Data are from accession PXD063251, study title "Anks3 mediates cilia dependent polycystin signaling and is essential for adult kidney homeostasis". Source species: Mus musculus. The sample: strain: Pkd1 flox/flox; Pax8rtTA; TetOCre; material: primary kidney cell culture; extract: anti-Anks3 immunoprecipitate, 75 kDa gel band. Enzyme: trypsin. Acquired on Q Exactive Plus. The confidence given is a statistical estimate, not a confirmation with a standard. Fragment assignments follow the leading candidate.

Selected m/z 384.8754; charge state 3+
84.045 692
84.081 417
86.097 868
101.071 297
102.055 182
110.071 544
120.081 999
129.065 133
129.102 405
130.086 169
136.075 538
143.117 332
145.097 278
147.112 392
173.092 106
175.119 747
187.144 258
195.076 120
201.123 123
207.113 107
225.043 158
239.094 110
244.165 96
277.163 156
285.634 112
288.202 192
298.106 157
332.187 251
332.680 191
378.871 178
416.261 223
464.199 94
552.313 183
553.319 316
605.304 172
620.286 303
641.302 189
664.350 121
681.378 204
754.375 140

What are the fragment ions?
84.045: E-H2O immonium
86.097: L/I immonium
101.071: a1
102.055: E immonium
110.071: H immonium
175.119: y1
277.163: y4^2+
288.202: y2
332.680: y5-NH3^2+
378.871: precursor-H2O^3+
416.261: y3
553.319: y4
664.350: y5-NH3
681.378: y5

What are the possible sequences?
QETIQHQLR [near certain, 99%]